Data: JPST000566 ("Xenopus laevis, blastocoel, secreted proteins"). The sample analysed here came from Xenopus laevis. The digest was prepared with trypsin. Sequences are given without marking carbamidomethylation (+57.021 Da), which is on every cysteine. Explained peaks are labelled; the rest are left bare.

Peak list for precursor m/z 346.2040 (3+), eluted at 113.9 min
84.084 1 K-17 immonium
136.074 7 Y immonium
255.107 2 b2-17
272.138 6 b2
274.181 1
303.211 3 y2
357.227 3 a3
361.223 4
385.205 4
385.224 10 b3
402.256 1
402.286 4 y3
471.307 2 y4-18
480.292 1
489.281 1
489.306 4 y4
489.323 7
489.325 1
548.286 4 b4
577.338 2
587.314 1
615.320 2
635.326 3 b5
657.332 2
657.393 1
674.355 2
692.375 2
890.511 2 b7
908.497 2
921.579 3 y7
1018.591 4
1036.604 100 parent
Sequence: DRLYSVRK
Estimated confidence: 99%
Lower-ranked matches: none found
Chemical formula: C45H77N15O13
Calculated mass: 1035.5825 Da
Precursor mass error: +7.4 ppm
Matched intensity: 79%
Cleavages seen: 7 of 7
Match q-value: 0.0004
Order taken from the database: none